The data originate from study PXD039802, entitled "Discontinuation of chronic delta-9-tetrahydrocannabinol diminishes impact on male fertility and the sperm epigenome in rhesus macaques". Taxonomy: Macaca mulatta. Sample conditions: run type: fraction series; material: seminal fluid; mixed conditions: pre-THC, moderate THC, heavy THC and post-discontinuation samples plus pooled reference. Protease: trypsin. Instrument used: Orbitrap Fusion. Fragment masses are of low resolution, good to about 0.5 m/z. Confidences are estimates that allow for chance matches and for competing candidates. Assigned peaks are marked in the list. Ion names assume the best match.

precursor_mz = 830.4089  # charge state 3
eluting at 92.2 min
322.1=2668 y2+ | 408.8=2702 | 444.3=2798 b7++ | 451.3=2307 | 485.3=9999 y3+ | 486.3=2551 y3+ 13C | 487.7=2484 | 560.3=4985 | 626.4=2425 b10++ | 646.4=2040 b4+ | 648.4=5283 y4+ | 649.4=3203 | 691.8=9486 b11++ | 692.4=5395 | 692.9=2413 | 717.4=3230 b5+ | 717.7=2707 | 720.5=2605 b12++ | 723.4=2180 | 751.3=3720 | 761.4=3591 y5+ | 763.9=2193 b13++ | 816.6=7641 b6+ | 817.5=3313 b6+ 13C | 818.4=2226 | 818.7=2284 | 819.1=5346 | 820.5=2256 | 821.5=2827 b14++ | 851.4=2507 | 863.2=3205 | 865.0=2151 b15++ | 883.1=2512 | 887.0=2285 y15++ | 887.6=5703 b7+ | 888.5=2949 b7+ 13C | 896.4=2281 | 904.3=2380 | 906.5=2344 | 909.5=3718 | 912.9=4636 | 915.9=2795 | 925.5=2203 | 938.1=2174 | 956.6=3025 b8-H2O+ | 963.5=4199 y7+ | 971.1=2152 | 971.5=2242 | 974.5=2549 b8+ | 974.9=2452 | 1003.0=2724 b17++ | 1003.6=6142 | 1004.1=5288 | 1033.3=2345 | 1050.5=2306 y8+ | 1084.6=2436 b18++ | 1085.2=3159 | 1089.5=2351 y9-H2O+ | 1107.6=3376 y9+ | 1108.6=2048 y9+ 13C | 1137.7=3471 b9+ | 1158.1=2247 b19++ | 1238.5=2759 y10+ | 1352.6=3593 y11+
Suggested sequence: [TMTpro]-AAQAAVASYNMGSN[Deamidated]SLYYFR - 0.95
PTMs: a TMTpro tag on the N-terminus and deamidation on N14 | Chemical formula: C105[13C]7H166N26[15N]2O34S | Theoretical neutral mass: 2488.2018 Da | Matched intensity: 53% | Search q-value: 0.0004 | Stretches of unproven order: A1-A4